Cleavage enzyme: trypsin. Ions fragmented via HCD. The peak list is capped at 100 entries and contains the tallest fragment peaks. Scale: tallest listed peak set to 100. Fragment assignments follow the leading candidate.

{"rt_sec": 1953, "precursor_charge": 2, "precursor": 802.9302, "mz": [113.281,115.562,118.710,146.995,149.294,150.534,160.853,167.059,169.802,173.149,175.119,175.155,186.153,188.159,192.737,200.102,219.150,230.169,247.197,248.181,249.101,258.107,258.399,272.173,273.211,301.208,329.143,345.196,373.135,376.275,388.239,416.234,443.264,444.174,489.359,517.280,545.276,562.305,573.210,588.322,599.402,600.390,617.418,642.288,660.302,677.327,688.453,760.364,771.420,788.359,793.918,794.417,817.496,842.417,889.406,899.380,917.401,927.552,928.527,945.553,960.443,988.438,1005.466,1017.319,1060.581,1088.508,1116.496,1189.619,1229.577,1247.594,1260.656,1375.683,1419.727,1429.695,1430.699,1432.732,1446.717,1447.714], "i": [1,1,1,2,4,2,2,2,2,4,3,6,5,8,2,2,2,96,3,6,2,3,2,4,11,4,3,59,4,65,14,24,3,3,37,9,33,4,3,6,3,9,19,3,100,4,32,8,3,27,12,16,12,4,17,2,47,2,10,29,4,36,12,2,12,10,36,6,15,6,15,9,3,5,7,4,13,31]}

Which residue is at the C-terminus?
It is lysine (K).

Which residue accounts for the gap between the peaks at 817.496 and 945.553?
The residue mass of glutamine (Q) is 128.059, which matches the gap of 128.057.

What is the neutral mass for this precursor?
Computed: 1603.846 Da. Method: (m/z − 1.00728) × 2.

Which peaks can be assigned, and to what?
y1	376.28
y2	489.36
y3	617.42
y4	688.45
y5	817.50
y6	945.55
y7	1060.58
y8	1189.62
y9	1260.66
b1	345.20
b2	416.23
b3	545.28
b4	660.30
b5	788.36
b6	917.40
b7	988.44
b8	1116.50
b9	1229.58
y3-H2O	599.40
y3-NH3	600.39
y6-H2O	927.55
y6-NH3	928.53
b4-H2O	642.29
a2	388.24
a3	517.28
a5	760.36
a6	889.41
a7	960.44
a8	1088.51
precursor-H2O^2+	793.92
precursor-NH3^2+	794.42
AQ internal	200.10
QE internal	258.11
QEA internal	329.14
EDQ internal	373.14
AEDQ internal	444.17
tag ion	230.17

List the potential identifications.
[+229.1629]-DAEDQEAQLK[+229.1629]
Estimated probability: 0.99
Lower-ranked matches: none found

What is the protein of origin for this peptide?
Nuclear migration protein nudC (Nudc, O35685, Mus musculus), residues 124 to 133.

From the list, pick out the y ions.
y1, y2, y3, y4, y5, y6, y7, y8 and y9.

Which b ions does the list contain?
b1, b2, b3, b4, b5, b6, b7, b8 and b9.

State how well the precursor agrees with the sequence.
Against the calculated m/z of 802.9302, the error is 0.0 ppm.